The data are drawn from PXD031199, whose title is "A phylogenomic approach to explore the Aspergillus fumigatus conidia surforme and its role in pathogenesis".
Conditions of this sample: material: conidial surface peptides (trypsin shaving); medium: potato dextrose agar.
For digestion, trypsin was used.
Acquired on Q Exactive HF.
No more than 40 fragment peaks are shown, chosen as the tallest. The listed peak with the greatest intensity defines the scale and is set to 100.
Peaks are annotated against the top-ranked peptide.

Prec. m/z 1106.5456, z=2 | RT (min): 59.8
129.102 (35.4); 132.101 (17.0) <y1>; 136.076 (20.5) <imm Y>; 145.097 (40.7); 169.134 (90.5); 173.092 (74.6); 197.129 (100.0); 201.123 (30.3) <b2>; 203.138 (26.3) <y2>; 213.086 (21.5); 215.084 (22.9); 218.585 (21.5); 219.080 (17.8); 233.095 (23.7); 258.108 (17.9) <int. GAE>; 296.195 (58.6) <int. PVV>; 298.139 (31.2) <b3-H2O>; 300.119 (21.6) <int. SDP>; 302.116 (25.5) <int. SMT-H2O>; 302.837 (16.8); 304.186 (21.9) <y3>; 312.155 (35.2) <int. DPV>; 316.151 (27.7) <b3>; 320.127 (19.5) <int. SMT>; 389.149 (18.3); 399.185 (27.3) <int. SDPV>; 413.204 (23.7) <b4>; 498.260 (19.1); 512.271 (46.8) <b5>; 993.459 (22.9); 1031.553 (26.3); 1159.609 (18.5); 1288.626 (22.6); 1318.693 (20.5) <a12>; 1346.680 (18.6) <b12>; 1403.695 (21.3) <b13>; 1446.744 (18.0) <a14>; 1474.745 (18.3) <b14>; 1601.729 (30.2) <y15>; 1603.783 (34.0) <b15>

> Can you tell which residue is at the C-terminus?
That is leucine or isoleucine (L/I).

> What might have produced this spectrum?
1. ISDPVVSYRETVGAESSMTAL (99%)

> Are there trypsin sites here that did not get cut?
1, on the C-terminal side of R9.

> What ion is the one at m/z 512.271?
m/z 512.271 is labelled b5, which refers to the first 5 residues (ISDPV), charge 1+.